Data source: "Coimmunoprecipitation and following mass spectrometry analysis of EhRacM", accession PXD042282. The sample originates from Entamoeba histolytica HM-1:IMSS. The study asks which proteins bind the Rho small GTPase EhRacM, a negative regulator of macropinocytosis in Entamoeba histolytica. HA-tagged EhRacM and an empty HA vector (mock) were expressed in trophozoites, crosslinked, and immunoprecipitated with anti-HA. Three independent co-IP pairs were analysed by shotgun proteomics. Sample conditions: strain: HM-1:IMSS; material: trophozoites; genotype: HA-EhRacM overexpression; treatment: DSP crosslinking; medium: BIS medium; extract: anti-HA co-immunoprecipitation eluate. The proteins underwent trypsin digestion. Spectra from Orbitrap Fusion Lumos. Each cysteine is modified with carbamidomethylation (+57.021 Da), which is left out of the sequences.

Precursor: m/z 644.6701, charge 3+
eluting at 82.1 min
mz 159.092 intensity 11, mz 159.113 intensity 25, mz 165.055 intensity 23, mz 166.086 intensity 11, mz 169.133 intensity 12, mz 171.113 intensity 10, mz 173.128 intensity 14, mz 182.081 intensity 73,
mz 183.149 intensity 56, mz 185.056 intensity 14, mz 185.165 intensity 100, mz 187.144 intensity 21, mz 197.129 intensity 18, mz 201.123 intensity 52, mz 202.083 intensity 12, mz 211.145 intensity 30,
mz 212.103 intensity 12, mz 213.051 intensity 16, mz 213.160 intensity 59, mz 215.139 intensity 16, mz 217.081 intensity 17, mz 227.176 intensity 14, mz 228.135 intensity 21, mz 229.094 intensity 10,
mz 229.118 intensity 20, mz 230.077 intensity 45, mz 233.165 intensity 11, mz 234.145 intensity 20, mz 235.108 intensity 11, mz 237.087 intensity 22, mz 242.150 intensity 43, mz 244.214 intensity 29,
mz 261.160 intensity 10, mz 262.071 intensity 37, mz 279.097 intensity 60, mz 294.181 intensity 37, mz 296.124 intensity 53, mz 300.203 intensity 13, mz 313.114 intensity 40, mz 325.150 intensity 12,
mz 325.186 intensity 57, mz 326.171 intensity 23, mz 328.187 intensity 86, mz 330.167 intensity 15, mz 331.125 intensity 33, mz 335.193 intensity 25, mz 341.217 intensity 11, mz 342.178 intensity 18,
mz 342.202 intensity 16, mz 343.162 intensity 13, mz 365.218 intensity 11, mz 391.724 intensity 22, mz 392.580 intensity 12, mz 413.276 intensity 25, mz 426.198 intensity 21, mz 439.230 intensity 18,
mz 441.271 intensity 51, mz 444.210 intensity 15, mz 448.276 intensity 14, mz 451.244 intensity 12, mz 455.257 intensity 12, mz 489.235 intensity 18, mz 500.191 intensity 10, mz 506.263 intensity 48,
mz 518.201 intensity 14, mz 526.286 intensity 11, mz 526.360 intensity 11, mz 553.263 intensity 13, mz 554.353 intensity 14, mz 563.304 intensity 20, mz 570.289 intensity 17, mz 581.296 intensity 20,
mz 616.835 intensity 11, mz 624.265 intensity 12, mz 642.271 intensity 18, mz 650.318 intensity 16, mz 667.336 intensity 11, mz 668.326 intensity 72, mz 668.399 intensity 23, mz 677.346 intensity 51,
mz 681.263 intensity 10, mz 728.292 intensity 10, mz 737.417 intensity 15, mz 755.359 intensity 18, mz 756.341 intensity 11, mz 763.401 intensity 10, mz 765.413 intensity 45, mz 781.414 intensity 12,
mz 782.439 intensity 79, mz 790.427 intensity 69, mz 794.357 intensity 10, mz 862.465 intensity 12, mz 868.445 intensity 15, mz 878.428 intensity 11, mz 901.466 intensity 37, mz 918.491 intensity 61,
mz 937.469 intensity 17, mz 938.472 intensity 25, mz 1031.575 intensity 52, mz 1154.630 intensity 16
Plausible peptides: {"DNTISELQIQINDLTSK": "very high, 99%"}
Chemical formula: C81H138N22O32; Monoisotopic mass: 1930.9848 Da; Precursor mass error: +1.9 ppm; Matched intensity: 24%; Backbone bonds with an ion: 11 of 16; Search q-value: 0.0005; From protein: Uncharacterized protein (EHI_025310, C4M318); Location: 313-329; Organism: Entamoeba histolytica; Precursor neutral mass: 1930.988 Da; Order not shown by the fragments: D1-N2, S5-Q8, S16-K17
Assigned peaks: 202.083 -> a(2), 213.051 -> b(2)-NH3, 230.077 -> b(2), 234.145 -> y(2), 313.114 -> b(3)-H2O, 330.167 -> internal-ISE, 331.125 -> b(3), 335.193 -> y(3), 343.162 -> internal-IND, 426.198 -> b(4)-H2O, 444.210 -> b(4), 448.276 -> y(4), 563.304 -> y(5), 642.271 -> b(6)-H2O, 677.346 -> y(6), 755.359 -> b(7)-H2O, 756.341 -> b(7)-NH3, 790.427 -> y(7), 901.466 -> y(8)-NH3, 918.491 -> y(8), 1031.575 -> y(9)